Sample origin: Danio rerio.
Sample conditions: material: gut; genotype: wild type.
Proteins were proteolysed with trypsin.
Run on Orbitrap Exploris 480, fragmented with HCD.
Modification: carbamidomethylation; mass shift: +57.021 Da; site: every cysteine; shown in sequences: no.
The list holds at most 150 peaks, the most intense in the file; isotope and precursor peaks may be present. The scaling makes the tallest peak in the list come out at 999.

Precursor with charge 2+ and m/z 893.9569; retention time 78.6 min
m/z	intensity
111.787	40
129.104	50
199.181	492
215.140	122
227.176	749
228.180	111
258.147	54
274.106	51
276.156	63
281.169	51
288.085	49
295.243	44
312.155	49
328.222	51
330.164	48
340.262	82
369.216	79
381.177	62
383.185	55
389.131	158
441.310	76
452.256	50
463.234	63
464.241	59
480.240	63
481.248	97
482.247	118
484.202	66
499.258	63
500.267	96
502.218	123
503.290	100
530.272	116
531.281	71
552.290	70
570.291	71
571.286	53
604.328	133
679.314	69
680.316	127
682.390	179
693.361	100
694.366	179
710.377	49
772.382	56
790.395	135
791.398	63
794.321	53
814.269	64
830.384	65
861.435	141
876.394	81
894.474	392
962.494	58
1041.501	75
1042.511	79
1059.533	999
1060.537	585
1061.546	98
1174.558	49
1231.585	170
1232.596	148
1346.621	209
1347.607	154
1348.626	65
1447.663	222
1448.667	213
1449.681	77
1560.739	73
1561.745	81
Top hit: ILLTDGDPTAGETNIEK - 0.99
Monoisotopic mass: 1785.8996 Da | Precursor error: -0.2 ppm | Matched intensity: 66% | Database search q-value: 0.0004 | From protein: Uncharacterized protein isoform X1 (itih3b.2, A0A8M6Z906) | Protein's organism: Danio rerio | Neutral mass: 1785.899 Da | Cleavage: one end was not made by the enzyme | Order taken from the database: G11-E12, N14-I15, E16-K17
Fragment assignments: y1-18 129.10 | a2 199.18 | internal LT 215.14 | b2 227.18 | b2 isotope 228.18 | y2-18 258.15 | internal TDG 274.11 | y2 276.16 | internal DGD 288.09 | internal LLT 328.22 | b3 340.26 | internal TDGD 389.13 | b4 441.31 | y4 503.29 | y10^2+ 530.27 | y5 604.33 | b7-18 710.38 | y7-18 772.38 | y7 790.40 | y7 isotope 791.40 | y8 861.44 | y9 962.49 | y10-17 1042.51 | y10 1059.53 | y10 isotope 1060.54 | y10 2nd isotope 1061.55 | y11 1174.56 | y12 1231.59 | y12 isotope 1232.60 | y13 1346.62 | y14 1447.66 | y14 isotope 1448.67 | y14 2nd isotope 1449.68 | y15 1560.74 | y15 isotope 1561.75